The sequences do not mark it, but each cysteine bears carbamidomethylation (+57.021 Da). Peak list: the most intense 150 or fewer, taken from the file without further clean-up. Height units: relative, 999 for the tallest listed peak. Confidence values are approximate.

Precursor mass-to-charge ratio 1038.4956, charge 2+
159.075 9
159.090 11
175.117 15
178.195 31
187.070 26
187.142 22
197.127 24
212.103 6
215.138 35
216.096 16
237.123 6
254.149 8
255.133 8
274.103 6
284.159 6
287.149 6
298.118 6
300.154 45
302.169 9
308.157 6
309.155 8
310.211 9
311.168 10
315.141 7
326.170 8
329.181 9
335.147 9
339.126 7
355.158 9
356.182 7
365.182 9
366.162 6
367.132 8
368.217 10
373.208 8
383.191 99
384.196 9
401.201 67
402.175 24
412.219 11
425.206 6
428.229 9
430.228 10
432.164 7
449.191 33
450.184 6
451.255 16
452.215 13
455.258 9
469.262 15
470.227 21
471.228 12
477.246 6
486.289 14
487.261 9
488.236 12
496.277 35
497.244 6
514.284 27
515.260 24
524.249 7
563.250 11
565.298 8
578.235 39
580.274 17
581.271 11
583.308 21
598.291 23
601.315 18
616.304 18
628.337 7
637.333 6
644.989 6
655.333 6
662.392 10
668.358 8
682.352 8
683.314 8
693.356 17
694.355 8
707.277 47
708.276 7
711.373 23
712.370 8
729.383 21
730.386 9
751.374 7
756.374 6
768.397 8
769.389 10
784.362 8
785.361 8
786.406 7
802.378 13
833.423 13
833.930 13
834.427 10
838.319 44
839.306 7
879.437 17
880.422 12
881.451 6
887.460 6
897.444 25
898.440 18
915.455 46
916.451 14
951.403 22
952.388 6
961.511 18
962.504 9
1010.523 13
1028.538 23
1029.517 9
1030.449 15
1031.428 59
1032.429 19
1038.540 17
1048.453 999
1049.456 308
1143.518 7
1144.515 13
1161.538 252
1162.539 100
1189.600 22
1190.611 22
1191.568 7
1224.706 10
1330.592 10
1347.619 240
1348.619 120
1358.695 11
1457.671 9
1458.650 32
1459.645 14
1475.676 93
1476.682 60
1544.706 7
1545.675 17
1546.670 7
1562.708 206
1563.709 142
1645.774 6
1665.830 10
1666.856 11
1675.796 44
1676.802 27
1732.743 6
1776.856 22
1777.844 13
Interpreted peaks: 175.117 y1 +R | 335.147 y2 +C | 449.191 y3 +N | 578.235 y4 +E | 707.277 y5 +E | 838.319 y6 +M | 951.403 y7 +L | 1048.453 y8 +P | 1161.538 y9 +I | 1347.619 y10 +W | 1475.676 y11 +Q | 1562.708 y12 +S | 1675.796 y13 +L | 1776.856 y14 +T | 187.070 b2 +GE | 300.154 b3 +I | 401.201 b4 +T | 514.284 b5 +L | 601.315 b6 +S | 729.383 b7 +Q | 915.455 b8 +W | 1028.538 b9 +I | 432.164 y3-NH3 | 1030.449 y8-H2O | 1031.428 y8-NH3 | 1143.518 y9-H2O | 1144.515 y9-NH3 | 1330.592 y10-NH3 | 1457.671 y11-H2O | 1458.650 y11-NH3 | 1544.706 y12-H2O | 1545.675 y12-NH3 | 880.422 y14-NH3 2+ | 383.191 b4-H2O | 496.277 b5-H2O | 583.308 b6-H2O | 711.373 b7-H2O | 897.444 b8-H2O | 1010.523 b9-H2O | 159.075 a2 | 373.208 a4 | 486.289 a5 | 887.460 a8 | 187.142 int(IT-CO) | 197.127 int(IT-H2O) | 215.138 int(IT) | 216.096 int(SQ) | 284.159 int(TLS-H2O) | 302.169 int(TLS) | 329.181 int(LSQ) | 402.175 int(SQW) | 428.229 int(QWI) | 430.228 int(TLSQ) | 471.228 int(PLME) | 515.260 int(LSQW) | 159.090 W immonium | 384.196 b4-H2O iso1 | 708.276 y5 iso1 | 730.386 b7 iso1 | 898.440 b8-H2O iso1 | 916.451 b8 iso1 | 1032.429 y8-NH3 iso1 | 1049.456 y8 iso1 | 1162.539 y9 iso1 | 1348.619 y10 iso1 | 1459.645 y11-NH3 iso1 | 1476.682 y11 iso1 | 1546.670 y12-NH3 iso1 | 1563.709 y12 iso1 | 1676.802 y13 iso1
Peptide: GEITLSQWIPLMEENCR
Chance of being right: 0.99
Modified residues: only the fixed ones; Calculated mass: 2074.9816 Da; Precursor error: -2.4 ppm; Share of listed intensity explained: 83%; Backbone bonds with an ion: 15 of 16; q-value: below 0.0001; Neutral mass: 2074.977 Da

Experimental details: Source organism: Homo sapiens. The sample: material: retinal pigment epithelium, organelle-enriched fraction; clinical group: early AMD (Minnesota Grading System stage 2). Protease for the digest: trypsin. Analysis was carried out on Orbitrap Fusion Lumos.